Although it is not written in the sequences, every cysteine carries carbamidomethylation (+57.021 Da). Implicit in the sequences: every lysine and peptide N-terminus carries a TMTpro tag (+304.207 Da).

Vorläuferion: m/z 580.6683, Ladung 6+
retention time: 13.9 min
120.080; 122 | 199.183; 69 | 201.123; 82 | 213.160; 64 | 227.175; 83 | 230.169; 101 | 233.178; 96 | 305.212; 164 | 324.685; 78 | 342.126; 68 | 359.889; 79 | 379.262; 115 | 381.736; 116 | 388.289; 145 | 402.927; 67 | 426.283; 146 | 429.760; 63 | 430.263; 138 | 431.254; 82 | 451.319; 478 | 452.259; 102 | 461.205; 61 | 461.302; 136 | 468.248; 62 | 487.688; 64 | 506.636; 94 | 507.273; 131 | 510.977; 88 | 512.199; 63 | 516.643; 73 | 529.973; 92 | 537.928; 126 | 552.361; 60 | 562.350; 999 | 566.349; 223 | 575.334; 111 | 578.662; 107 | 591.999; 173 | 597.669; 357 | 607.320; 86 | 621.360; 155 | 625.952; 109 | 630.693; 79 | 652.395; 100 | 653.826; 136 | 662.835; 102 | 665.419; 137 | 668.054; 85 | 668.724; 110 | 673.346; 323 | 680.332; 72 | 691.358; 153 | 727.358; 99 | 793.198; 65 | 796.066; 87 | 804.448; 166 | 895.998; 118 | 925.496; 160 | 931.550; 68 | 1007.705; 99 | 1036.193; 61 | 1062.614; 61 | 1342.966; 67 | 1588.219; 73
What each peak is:
451.319	y1
566.349	y2
665.419	y3
381.736	y4++
430.263	y5++
516.643	b8+++
578.662	b10+++
895.998	b11++
597.669	b11+++
630.693	b12+++
342.126	DEP internal
120.080	imm(F)
305.212	intact tag
Assignment: KFHGILDQGEGVLIIFDEPPVDK (prob. 90%)
Modified residues: only the fixed ones
Molecular formula: C143[13C]21H259N31[15N]6O44
Mass error: -0.9 ppm
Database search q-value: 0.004
Species: Homo sapiens
Precursor neutral mass: 3477.966 Da

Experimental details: The sample was taken from Homo sapiens. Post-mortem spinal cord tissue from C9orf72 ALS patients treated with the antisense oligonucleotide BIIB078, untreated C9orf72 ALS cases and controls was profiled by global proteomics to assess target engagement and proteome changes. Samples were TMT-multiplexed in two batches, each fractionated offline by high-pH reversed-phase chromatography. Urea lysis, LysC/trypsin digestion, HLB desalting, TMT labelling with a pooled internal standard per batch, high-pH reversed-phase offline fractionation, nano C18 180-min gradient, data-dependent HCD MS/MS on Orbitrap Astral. Experimental condition: run type: fraction series; material: spinal cord tissue; extract: high-pH reversed-phase peptide fraction; fraction: 06. The proteins were cleaved with trypsin. Instrument: Orbitrap Astral; fragmentation: HCD.